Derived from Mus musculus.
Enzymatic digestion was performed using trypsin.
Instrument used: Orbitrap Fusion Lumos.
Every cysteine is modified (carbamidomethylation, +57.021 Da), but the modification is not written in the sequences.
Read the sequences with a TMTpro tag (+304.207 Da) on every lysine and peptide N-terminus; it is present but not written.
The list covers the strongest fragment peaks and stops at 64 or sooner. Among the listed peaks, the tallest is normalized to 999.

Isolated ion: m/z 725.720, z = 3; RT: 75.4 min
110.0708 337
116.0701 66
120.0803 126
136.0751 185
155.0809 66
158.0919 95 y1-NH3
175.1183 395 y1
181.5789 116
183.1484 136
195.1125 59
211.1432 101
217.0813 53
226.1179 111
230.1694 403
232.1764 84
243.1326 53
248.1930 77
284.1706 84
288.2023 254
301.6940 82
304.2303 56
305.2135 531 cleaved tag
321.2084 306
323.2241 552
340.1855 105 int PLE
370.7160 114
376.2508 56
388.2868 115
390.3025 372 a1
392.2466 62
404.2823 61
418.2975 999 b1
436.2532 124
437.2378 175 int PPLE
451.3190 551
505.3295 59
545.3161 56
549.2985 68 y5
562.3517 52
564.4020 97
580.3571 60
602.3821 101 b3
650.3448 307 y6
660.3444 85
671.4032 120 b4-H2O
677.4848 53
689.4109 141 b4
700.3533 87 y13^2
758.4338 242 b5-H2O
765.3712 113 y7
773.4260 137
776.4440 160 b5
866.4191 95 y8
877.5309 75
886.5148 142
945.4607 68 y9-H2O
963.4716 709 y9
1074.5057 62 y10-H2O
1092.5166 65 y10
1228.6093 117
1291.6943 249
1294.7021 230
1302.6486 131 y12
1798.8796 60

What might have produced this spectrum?
LPSSSPPLEPTDTSVTSR, secure

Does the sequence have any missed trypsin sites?
No.